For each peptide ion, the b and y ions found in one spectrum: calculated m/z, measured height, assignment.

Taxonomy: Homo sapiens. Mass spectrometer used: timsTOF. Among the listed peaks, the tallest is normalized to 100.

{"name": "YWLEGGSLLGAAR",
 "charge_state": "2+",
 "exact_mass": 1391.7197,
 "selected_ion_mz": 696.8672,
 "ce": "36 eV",
 "peaks": [[1043.584,39,"y11"],[930.500,42,"y10"],[801.458,23,"y9"],[687.415,34,"y7"],[592.277,49,"b4"],[463.234,100,"b3"],[374.215,49,"y4"]]}

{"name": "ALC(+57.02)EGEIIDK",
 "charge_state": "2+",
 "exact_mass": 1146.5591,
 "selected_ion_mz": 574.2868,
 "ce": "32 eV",
 "peaks": [[963.445,100,"y8"],[803.415,38,"y7"],[773.350,42,"b7"],[674.372,60,"y6"],[617.350,35,"y5"],[488.308,30,"y4"],[375.224,53,"y3"],[345.159,63,"b3"],[262.140,84,"y2"]]}

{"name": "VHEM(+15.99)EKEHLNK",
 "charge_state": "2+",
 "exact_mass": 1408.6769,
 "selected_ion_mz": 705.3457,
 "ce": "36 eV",
 "peaks": [[1173.557,57,"y9"],[1044.514,74,"y8"],[897.479,86,"y7"],[511.299,100,"y4"],[374.240,74,"y3"],[366.177,62,"b3"],[237.135,78,"b2"]]}

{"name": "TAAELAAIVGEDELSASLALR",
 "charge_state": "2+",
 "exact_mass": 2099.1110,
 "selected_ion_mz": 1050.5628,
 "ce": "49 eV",
 "peaks": [[1472.796,26,"y14"],[1359.711,74,"y13"],[1260.643,51,"y12"],[1074.579,56,"y10"],[959.552,97,"y9"],[897.504,47,"b10"],[840.483,11,"b9"],[741.414,32,"b8"],[717.425,68,"y7"],[628.330,49,"b7"],[559.356,66,"y5"],[557.293,41,"b6"],[486.256,57,"b5"],[373.172,100,"b4"]]}

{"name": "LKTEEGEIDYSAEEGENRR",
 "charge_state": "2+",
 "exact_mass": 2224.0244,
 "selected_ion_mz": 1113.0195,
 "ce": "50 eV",
 "peaks": [[1325.572,63,"y11"],[1015.494,100,"b9"],[658.341,58,"b6"],[631.327,28,"y5"],[601.319,57,"b5"]]}

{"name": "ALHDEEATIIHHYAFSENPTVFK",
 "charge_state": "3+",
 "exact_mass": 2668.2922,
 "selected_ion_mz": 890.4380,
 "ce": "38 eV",
 "peaks": [[1302.636,8,"y11"],[1230.611,14,"b11"],[1174.563,59,"y20^2"],[1139.573,14,"y10"],[1093.552,48,"b10"],[1068.536,31,"y9"],[1039.982,39,"b18^2"],[988.007,50,"y17^2"],[982.961,56,"b17^2"],[980.468,35,"b9"],[952.489,42,"y16^2"],[921.468,24,"y8"],[874.923,65,"b15^2"],[867.384,31,"b8"],[845.423,35,"y14^2"],[801.389,100,"b14^2"],[788.881,93,"y13^2"],[766.337,32,"b7"],[765.870,31,"b13^2"],[720.351,30,"y12^2"],[695.299,35,"b6"],[684.339,80,"b12^2"],[615.809,60,"b11^2"],[591.350,50,"y5"],[566.257,53,"b5"],[494.297,72,"y4"],[437.214,29,"b4"],[322.187,38,"b3"],[294.181,65,"y2"]]}

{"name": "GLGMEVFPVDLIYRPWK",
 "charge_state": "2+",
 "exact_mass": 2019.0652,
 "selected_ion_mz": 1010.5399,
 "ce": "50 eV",
 "peaks": [[1532.862,10,"y12"],[1433.794,23,"y11"],[1286.726,16,"y10"],[1189.673,45,"y9"],[1045.502,22,"b10"],[975.577,61,"y7"],[930.475,36,"b9"],[862.493,38,"y6"],[831.407,60,"b8"],[749.409,26,"y5"],[734.354,45,"b7"],[587.286,100,"b6"],[586.346,47,"y4"],[488.217,75,"b5"],[430.245,55,"y3"]]}

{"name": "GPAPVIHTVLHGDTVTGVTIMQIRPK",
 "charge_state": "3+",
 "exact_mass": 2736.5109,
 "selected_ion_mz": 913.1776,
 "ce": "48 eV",
 "peaks": [[1292.226,22,"y24^2"],[1208.181,82,"y22^2"],[1142.671,63,"y10"],[1122.642,60,"b11"],[1085.650,40,"y9"],[986.582,61,"y8"],[985.583,89,"b10"],[983.541,61,"b20^2"],[885.534,68,"y7"],[826.941,83,"b17^2"],[772.450,84,"y6"],[747.907,73,"b15^2"],[698.373,79,"b14^2"],[672.383,52,"b7"],[641.409,22,"y5"],[590.335,100,"b12^2"],[513.351,70,"y4"],[422.240,73,"b5"],[400.267,11,"y3"]]}

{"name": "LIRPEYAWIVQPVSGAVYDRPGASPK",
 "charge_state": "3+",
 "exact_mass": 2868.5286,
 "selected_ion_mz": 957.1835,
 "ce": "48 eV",
 "peaks": [[1500.781,28,"y15"],[1403.728,21,"y14"],[1313.693,38,"b24^2"],[1304.659,31,"y13"],[1241.704,31,"b10"],[1217.627,43,"y12"],[1142.636,83,"b9"],[1089.569,16,"y10"],[1029.552,38,"b8"],[990.500,47,"y9"],[920.999,41,"y18^2"],[864.457,76,"y17^2"],[843.472,42,"b7"],[827.437,8,"y8"],[814.923,50,"y16^2"],[750.894,41,"y15^2"],[712.410,49,"y7"],[702.367,54,"y14^2"],[652.833,57,"y13^2"],[621.356,76,"b10^2"],[609.372,51,"b5"],[571.821,100,"b9^2"],[545.288,34,"y10^2"],[515.279,82,"b8^2"],[383.277,96,"b3"]]}

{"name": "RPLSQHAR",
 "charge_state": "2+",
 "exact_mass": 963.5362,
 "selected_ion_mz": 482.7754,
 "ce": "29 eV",
 "peaks": [[808.442,43,"y7"],[790.432,32,"b7"],[711.390,88,"y6"],[598.306,100,"y5"],[582.336,52,"b5"]]}

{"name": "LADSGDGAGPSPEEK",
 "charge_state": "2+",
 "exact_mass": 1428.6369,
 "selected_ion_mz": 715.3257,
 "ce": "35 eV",
 "peaks": [[1316.560,19,"y14"],[1245.523,29,"y13"],[1130.496,47,"y12"],[1043.464,60,"y11"],[986.443,27,"y10"],[928.401,38,"b11"],[871.416,50,"y9"],[814.394,80,"y8"],[744.316,62,"b9"],[743.357,64,"y7"],[687.294,58,"b8"],[686.336,100,"y6"],[559.236,19,"b6"],[502.251,63,"y4"],[387.187,94,"b4"]]}

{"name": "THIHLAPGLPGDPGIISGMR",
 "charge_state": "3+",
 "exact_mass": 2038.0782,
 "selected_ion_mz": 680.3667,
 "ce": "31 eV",
 "peaks": [[1209.637,15,"b12"],[1099.556,4,"y11"],[1002.504,13,"y10"],[945.482,7,"y9"],[940.536,61,"b9"],[900.993,38,"y18^2"],[838.960,33,"b17^2"],[830.455,51,"y8"],[827.452,28,"b8"],[733.403,9,"y7"],[719.380,57,"y15^2"],[683.861,39,"y14^2"],[682.359,45,"b14^2"],[676.381,22,"y6"],[673.378,86,"b6"],[606.824,24,"y12^2"],[605.322,50,"b12^2"],[602.341,21,"b5"],[563.297,27,"y5"],[550.282,100,"y11^2"],[547.809,27,"b11^2"],[489.257,28,"b4"],[470.772,43,"b9^2"],[450.213,22,"y4"],[415.731,52,"y8^2"],[414.230,34,"b8^2"],[363.181,37,"y3"],[337.193,60,"b6^2"]]}

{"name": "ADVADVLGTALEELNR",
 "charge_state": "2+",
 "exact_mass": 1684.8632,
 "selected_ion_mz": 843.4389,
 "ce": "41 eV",
 "peaks": [[1400.738,55,"y13"],[1115.605,21,"y10"],[1026.547,22,"b11"],[1002.521,42,"y9"],[844.452,100,"y7"],[741.378,9,"b8"],[684.356,74,"b7"],[660.331,82,"y5"],[571.272,43,"b6"],[472.204,64,"b5"],[357.177,79,"b4"]]}

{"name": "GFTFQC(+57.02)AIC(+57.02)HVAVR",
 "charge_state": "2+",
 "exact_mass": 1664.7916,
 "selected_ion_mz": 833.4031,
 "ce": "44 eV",
 "peaks": [[1321.582,36,"b11"],[1213.593,62,"y10"],[1085.534,50,"y9"],[925.504,100,"y8"],[854.466,56,"y7"],[741.382,75,"y6"],[741.302,69,"b6"],[581.352,53,"y5"],[581.272,40,"b5"],[453.213,56,"b4"],[444.293,85,"y4"],[345.224,49,"y3"]]}